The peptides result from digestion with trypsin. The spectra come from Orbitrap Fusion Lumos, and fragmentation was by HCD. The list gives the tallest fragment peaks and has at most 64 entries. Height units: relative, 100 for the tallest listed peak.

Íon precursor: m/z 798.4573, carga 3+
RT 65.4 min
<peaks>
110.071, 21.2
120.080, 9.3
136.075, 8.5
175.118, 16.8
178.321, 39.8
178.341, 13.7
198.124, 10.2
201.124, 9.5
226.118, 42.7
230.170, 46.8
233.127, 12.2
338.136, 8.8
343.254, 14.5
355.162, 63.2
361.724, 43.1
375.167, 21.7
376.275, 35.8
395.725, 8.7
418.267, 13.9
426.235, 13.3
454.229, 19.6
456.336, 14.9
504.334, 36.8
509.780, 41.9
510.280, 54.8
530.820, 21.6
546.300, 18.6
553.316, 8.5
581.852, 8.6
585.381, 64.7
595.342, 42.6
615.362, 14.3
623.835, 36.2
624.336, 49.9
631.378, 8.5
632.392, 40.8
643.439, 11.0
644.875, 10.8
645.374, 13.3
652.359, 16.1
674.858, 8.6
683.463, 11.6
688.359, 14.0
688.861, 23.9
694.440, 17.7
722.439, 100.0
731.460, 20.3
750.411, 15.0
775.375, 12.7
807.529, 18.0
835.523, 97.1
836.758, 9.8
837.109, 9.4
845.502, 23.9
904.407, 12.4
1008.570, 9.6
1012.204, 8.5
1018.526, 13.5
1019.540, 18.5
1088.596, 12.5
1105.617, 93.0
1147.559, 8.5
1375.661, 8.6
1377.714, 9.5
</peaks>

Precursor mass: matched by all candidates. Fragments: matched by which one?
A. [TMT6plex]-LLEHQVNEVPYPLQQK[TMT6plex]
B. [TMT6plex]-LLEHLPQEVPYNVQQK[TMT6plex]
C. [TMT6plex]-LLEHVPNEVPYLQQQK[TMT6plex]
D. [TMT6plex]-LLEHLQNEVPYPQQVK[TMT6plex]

B

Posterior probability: 99%
Ions assigned:
imm(H) 110.07
imm(Y) 136.08
int(PQ-CO) 198.12
int(PQ) 226.12
cleaved tag 230.17
b1 343.25
int(PQE) 355.16
b4 2+ 361.72
int(PYN) 375.17
y1 376.28
b5 2+ 418.27
int(PQEV) 454.23
b2 456.34
y2 504.33
b7 2+ 530.82
y7 2+ 553.32
b3 585.38
b8 2+ 595.34
y3-NH3 615.36
y3 632.39
b9 2+ 644.88
b9 2+ isotope 645.37
a4 694.44
b4 722.44
y4 731.46
a5 807.53
b5 835.52
y5 845.50
y6 1008.57
y7-NH3 1088.60
y7 1105.62